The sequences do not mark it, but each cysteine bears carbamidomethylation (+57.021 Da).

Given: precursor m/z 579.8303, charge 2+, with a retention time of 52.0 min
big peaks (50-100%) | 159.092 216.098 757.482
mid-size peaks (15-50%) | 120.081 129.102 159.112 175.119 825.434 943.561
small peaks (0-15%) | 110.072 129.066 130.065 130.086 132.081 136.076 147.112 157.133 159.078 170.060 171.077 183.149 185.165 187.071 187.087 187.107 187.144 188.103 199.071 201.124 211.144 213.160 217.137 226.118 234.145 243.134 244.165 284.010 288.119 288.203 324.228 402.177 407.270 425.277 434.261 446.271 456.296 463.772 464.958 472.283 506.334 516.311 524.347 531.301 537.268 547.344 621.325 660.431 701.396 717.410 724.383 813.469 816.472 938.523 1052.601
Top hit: TNWPLLTVSK
Confidence in the match: 99%
Modified residues: none
Monoisotopic mass: 1157.6445 Da
Bonds covered: 7 of 9
Precursor neutral mass: 1157.646 Da
Order taken from the database: T1-N2, T7-V8
Peak annotations:
129.102: y1-H2O
130.086: y1-NH3
147.112: y1
159.092: immonium W
159.112: VS-CO internal
183.149: PL-CO internal
187.107: VS internal
188.103: a2
199.071: b2-NH3
201.124: TV internal
211.144: PL internal
216.098: b2
234.145: y2
324.228: PLL internal
402.177: b3
425.277: PLLT internal
434.261: y4
463.772: y8-NH3²⁺
472.283: y8²⁺
524.347: PLLTV internal
547.344: y5
660.431: y6
757.482: y7
943.561: y8

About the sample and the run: The sample derives from Homo sapiens. Fragmentation method: HCD.